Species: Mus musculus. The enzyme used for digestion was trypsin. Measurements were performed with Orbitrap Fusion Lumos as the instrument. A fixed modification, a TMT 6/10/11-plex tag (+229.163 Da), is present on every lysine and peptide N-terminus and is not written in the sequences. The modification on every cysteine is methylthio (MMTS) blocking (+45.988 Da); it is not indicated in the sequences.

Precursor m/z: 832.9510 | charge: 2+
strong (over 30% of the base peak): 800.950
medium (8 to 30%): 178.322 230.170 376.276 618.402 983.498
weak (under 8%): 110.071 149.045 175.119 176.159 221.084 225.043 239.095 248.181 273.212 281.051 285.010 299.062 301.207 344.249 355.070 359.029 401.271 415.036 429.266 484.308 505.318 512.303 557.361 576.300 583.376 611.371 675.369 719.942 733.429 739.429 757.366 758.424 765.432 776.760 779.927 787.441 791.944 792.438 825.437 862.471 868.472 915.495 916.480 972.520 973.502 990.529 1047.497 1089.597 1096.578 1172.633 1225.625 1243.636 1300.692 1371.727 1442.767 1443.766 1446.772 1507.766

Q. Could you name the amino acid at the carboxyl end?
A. K, lysine.

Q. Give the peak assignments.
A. {"y1 +K": 376.28, "y2 +E": 505.32, "y3 +L": 618.40, "y4 +D": 733.43, "y5 +E": 862.47, "y6 +Q": 990.53, "y7 +V": 1089.60, "b1 +A": 301.21, "b2 +Q": 429.27, "b3 +M[Oxidation]": 576.30, "b4 +V": 675.37, "b7 +QED": 1047.50, "y6-H2O": 972.52, "y6-NH3": 973.50, "y8-CH4SO": 1172.63, "y9-CH4SO": 1300.69, "b3-CH4SO": 512.30, "b4-CH4SO": 611.37, "b5-CH4SO": 739.43, "b6-CH4SO": 868.47, "b7-CH4SO": 983.50, "b8-CH4SO": 1096.58, "b9-CH4SO": 1225.63, "a1": 273.21, "a2": 401.27, "p-CH4SO++": 800.95, "intact tag": 230.17}

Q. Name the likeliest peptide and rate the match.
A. AQM[Oxidation]VQEDLEK
Confidence: very high

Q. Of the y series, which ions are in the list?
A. y1, y2, y3, y4, y5, y6 and y7.

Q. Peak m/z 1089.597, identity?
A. m/z 1089.597 is due to y7, that is, the last 7 residues (VQEDLEK), charge 1+.